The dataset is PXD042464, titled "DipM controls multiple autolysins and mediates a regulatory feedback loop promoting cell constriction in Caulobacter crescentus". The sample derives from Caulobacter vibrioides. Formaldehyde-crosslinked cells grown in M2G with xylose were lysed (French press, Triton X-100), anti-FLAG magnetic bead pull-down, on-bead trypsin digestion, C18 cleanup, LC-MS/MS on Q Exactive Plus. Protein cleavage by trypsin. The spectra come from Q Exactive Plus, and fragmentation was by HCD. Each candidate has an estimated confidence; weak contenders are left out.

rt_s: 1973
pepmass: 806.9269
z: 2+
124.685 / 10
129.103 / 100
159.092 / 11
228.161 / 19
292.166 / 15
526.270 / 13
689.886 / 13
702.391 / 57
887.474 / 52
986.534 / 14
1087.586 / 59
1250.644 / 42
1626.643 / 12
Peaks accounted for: 1087.586 [y10], 702.391 [y6], 887.474 [y8], 1250.644 [y11], 292.166 [internal YK], 986.534 [y9], 689.886 [y12^2], 526.270 [b4]
Suggested sequence: AYKYTVGQPFVSPR
Confidence: 0.90
Modified residues: none
Calculated mass: 1611.8409 Da
Observed mass: 1611.839 Da
Residues the ladder does not order: A1-Y2, G7-Q8, P9-R14